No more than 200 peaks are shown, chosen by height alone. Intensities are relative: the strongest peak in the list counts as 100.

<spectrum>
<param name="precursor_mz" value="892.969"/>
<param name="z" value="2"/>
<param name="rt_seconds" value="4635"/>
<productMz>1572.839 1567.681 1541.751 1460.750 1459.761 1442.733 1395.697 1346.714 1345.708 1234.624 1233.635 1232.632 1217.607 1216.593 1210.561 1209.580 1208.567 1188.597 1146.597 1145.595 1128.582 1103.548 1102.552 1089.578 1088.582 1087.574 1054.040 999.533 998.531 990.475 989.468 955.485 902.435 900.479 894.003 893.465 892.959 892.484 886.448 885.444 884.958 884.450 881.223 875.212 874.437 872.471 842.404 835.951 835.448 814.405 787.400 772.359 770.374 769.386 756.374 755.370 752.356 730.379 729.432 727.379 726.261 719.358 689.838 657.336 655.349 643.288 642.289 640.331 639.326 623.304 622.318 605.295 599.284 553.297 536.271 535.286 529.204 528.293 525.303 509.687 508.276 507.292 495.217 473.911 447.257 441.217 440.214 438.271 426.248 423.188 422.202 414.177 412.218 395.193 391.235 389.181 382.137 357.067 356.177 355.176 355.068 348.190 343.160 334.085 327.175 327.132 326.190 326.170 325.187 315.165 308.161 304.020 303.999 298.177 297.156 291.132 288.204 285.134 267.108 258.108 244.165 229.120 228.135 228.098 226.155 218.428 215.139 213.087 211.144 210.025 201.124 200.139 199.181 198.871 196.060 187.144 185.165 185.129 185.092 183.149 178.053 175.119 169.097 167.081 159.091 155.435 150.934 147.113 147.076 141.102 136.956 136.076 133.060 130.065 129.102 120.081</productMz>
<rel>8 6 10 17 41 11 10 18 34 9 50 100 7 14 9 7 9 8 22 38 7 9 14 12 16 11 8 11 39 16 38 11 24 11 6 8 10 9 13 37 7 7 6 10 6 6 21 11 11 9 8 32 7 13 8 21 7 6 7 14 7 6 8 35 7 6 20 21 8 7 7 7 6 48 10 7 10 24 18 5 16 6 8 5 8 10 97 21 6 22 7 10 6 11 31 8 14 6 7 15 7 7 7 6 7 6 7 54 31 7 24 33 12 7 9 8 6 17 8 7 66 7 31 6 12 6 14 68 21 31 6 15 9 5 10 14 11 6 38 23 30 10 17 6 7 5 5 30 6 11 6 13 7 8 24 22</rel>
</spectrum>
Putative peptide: DPLNLSFLLDEHFPK
Conf.: 99%
Formula: C84H125N19O24; Matched intensity: 64%; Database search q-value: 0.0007; Source protein: NACHT, LRR and PYD domains-containing protein 13 (NLRP13, Q86W25); Protein positions: 64-78; Taxon: Homo sapiens; Residues the ladder does not order: none
Interpreted peaks: 1232.632 (y10); 440.214 (b4); 213.087 (b2); 244.165 (y2); 326.170 (b3); 1233.635 (y10 isotope); 553.297 (b5); 1459.761 (y12); 998.531 (y8); 185.092 (a2); 1145.595 (y9); 885.444 (y7); 657.336 (y5); 1345.708 (y11); 772.359 (y6); 325.187 (internal-PLN); 391.235 (y3); 228.135 (internal-LN); 147.113 (y1); 308.161 (b3-H2O); 528.293 (y4); 129.102 (y1-H2O); 183.149 (internal-PL-CO); 423.188 (b4-NH3); 120.081 (immonium F); 1146.597 (y9 isotope); 211.144 (internal-PL); 640.331 (b6); 438.271 (internal-PLNL); 1346.714 (y11 isotope); 525.303 (a5); 285.134 (internal-HF); 200.139 (internal-LN-CO); 382.137 (internal-DEH); 886.448 (y7 isotope); 769.386 (b7-H2O); 226.155 (y2-H2O); 999.533 (y8 isotope); 835.448 (y14 2+); 835.951 (y14 2+ isotope); 1442.733 (y12-NH3); 900.479 (b8); 1541.751 (b13); 529.204 (internal-DEHF); 536.271 (b5-NH3); 892.959 (parent 2+); 441.217 (b4 isotope); 414.177 (internal-EHF); 297.156 (internal-NLS-H2O); 495.217 (internal-LDEH); 893.465 (parent 2+ isotope); 1572.839 (y13); 639.326 (y5-H2O); 267.108 (internal-EH); 787.400 (b7); 348.190 (internal-LSF); 327.175 (b3 isotope); 1128.582 (b10); 422.202 (b4-H2O); 298.177 (a3); 622.318 (b6-H2O); 535.286 (b5-H2O); 315.165 (internal-NLS); 884.450 (parent-NH3 2+); 884.958 (parent-NH3 2+ isotope); 623.304 (b6-NH3); 770.374 (b7-NH3); 326.190 (internal-PLN isotope); 229.120 (internal-LD); 201.124 (internal-LS); 730.379 (y12 2+); 412.218 (a4)

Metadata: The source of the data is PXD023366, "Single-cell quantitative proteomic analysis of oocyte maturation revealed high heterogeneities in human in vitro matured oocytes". The analysed material came from Homo sapiens. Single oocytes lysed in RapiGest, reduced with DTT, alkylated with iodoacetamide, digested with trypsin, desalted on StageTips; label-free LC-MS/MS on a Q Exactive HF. Sample conditions: material: oocyte (single cell); time: metaphase II; treatment: in vitro maturation. The protease used was trypsin. Measured on Q Exactive HF (HCD).